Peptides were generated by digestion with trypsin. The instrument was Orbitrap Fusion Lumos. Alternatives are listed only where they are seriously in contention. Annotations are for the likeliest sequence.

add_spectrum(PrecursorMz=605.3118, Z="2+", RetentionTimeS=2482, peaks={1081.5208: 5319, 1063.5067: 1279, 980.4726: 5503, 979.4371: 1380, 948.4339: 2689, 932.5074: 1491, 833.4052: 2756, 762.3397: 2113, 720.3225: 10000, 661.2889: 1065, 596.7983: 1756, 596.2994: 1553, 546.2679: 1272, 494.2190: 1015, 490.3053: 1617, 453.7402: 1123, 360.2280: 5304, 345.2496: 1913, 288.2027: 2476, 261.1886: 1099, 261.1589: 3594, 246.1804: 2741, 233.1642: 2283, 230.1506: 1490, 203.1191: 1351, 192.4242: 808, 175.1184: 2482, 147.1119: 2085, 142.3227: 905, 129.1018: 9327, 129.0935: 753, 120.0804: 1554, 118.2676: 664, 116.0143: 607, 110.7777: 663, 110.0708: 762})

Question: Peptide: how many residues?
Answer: Length: 10 residues.

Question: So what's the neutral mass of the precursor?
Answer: 1208.609 Da, where the mass equals 2 times (m/z − 1.00728).

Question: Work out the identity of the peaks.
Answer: [(720.32, "y6"), (129.10, "y1-H2O"), (980.47, "y8"), (1081.52, "y9"), (261.16, "int FL"), (833.41, "y7"), (233.16, "int FL-CO"), (147.11, "y1"), (596.80, "prec-NH3^2"), (490.31, "b4"), (120.08, "F immonium"), (596.30, "prec-H2O^2"), (230.15, "b2"), (1063.51, "b9"), (494.22, "y4")]

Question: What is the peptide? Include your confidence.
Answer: KTFLPEMSEK (prob. 0.99)